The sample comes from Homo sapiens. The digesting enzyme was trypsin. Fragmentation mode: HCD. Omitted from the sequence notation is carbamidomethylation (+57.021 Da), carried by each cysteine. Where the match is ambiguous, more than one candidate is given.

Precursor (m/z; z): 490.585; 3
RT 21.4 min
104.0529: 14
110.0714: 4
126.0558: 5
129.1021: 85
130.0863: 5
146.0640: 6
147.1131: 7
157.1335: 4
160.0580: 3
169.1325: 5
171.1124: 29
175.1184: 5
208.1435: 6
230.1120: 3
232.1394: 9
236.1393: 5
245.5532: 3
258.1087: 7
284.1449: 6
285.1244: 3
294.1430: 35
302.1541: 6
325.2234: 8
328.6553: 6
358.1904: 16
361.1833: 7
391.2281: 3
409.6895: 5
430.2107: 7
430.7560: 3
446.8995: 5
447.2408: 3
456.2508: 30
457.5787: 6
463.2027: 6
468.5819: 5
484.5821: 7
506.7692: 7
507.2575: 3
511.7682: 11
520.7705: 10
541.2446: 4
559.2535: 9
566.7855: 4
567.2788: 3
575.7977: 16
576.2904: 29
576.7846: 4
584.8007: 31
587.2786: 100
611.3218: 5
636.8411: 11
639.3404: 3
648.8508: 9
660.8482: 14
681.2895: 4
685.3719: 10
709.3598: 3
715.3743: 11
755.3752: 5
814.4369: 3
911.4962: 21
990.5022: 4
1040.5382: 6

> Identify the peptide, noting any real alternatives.
(+42.01)-MKQEPVKPEEGR
Confidence: 99%

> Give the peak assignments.
mz,ion
104.0529,imm. M
146.0640,a1
175.1184,y1
230.1120,internal QE-CO
232.1394,y2
258.1087,internal QE
284.1449,b2-H2O
285.1244,b2-NH3
294.1430,y5²⁺
302.1541,b2
325.2234,internal PVK
328.6553,b5²⁺
358.1904,y6²⁺
361.1833,y3
430.2107,b3
447.2408,y8-H2O²⁺
456.2508,y8²⁺
484.5821,parent-H2O³⁺
511.7682,y9-H2O²⁺
520.7705,y9²⁺
541.2446,b4-H2O
559.2535,b4
575.7977,y10-H2O²⁺
576.2904,y10-NH3²⁺
584.8007,y10²⁺
587.2786,y5
648.8508,y11²⁺
715.3743,y6
755.3752,b6
814.4369,y7
911.4962,y8
1040.5382,y9

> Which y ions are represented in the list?
y1, y2, y3, y5, y6, y7, y8, y9, y10 and y11.

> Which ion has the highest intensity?
Assignment for m/z 587.2786: y5, i.e. the last 5 residues (PEEGR), charge 1+.